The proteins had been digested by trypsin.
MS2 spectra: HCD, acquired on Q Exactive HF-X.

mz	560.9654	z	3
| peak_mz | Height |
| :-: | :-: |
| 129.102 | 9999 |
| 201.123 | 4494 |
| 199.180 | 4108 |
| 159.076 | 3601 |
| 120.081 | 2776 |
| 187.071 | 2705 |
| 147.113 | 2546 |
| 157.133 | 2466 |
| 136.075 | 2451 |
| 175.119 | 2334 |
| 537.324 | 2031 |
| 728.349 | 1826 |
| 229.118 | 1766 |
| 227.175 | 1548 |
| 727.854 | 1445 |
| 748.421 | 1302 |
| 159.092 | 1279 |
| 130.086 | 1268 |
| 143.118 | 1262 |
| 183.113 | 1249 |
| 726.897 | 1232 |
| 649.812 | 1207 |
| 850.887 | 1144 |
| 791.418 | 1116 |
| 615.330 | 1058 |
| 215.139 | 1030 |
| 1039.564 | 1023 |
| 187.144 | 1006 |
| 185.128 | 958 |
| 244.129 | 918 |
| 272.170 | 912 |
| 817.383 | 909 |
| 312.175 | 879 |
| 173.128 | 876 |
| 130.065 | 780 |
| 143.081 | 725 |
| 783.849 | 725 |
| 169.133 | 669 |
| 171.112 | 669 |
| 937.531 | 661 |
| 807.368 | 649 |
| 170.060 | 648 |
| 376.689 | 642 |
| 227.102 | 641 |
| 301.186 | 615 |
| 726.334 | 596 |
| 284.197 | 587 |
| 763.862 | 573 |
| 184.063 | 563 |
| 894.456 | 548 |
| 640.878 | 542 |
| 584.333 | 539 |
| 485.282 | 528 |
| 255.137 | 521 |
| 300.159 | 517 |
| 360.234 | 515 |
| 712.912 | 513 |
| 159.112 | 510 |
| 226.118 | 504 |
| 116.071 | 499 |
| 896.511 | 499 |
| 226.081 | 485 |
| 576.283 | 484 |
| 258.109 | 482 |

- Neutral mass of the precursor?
  1679.874 Da, i.e. (m/z − 1.00728) × 3.

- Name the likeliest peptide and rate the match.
  LLGVFEQNQDPKHR
Est. probability: 99%
Alternatives: none found

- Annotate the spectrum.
  imm. F at 120.081, y1 at 175.119, a2 at 199.180, b2 at 227.175, b3 at 284.197, y2 at 312.175, y4 at 537.324, y9(2+) at 576.283, y10(2+) at 649.812, y12(2+) at 727.854, y12(2+) M+1 at 728.349, y7 at 894.456